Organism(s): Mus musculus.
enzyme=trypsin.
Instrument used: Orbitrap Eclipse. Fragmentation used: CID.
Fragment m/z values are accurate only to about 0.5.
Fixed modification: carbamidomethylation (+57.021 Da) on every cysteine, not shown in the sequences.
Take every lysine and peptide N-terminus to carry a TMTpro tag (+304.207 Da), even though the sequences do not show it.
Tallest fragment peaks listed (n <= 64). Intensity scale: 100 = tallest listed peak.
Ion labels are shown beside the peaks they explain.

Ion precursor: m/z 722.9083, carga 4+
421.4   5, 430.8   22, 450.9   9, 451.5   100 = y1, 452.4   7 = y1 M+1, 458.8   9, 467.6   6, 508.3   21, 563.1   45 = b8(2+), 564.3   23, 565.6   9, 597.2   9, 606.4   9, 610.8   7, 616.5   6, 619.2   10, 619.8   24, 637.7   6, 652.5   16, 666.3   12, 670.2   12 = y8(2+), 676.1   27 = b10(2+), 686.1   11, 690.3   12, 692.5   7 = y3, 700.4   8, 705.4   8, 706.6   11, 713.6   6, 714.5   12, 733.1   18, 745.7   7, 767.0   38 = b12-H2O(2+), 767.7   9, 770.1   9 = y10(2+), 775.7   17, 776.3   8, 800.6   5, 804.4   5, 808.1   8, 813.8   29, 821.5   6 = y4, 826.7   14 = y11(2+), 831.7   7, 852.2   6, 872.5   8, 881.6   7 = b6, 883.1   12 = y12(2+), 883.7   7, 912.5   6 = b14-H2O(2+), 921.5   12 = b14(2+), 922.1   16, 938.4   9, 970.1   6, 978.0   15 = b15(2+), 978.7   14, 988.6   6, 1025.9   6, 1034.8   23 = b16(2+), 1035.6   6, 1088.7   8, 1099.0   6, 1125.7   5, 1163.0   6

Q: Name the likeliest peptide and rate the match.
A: TTGSTENEILTVQYLLEQIK
Confidence: 0.99
Close rivals: none

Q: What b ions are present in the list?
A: b6, b8, b10, b14, b15 and b16.

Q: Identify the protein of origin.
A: Endoplasmic reticulum metallopeptidase 1 (Ermp1, Q3UVK0), residues 120 to 139.

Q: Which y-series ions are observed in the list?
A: y1, y3, y4, y8, y10, y11 and y12.

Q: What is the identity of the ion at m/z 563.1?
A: Peak at m/z 563.1, assigned b8(2+): the first 8 residues (TTGSTENE), charge 2+.